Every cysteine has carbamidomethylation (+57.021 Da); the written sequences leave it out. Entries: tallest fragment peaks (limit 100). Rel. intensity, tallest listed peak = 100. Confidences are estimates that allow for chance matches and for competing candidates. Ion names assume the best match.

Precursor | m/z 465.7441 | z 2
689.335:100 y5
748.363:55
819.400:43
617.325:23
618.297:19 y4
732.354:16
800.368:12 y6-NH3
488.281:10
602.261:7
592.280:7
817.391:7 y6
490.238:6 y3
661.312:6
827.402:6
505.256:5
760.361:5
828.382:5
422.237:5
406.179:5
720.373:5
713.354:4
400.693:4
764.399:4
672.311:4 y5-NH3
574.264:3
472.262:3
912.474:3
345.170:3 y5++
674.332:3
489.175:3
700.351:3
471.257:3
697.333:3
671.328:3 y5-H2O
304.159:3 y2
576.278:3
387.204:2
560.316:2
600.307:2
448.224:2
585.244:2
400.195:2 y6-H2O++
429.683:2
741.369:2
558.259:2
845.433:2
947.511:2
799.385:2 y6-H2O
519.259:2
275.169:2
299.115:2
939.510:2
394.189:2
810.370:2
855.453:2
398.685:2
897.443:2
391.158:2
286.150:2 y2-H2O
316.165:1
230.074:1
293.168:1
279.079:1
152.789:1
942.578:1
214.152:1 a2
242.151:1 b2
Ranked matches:
  LQAQWER	90%
Modifications: none
Elemental formula: C41H63N13O12
Precursor mass error: +1.9 ppm
Matched intensity: 36%
Bond coverage: 5 of 6
Neutral mass: 929.474 Da
Residues the ladder does not order: E6-R7

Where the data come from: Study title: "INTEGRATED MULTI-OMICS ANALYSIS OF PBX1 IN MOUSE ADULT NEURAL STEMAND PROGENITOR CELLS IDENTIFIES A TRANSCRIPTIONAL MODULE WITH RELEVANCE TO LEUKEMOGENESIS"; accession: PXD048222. Species sampled: Mus musculus. Enzyme used for proteolysis: trypsin. MS used: timsTOF Pro 2. Fragment peaks have been charge-reduced to 1+ wherever their charge could be determined.